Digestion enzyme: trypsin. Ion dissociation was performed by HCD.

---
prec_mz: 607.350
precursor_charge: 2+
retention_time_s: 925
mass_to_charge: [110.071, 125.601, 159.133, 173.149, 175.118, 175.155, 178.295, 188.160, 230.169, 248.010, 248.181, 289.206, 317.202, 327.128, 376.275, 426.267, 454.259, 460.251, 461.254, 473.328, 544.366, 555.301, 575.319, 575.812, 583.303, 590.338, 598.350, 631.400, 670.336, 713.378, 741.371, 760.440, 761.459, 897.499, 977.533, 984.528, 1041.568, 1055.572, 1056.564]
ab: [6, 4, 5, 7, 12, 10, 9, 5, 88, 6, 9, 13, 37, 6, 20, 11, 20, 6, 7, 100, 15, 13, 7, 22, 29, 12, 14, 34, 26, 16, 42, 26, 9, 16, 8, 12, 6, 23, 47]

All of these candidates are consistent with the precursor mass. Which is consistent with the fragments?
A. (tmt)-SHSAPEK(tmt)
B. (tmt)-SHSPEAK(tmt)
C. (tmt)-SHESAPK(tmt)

C, (tmt)-SHESAPK(tmt).

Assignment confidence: 0.99
Fragment ions:
imm. H	110.071
intact tag	230.169
a1	289.206
b1	317.202
y1	376.275
a2	426.267
b2	454.259
y2	473.328
y3	544.366
b3	583.303
p-H2O++	598.350
y4	631.400
b4	670.336
a5	713.378
b5	741.371
y5	760.440
y6	897.499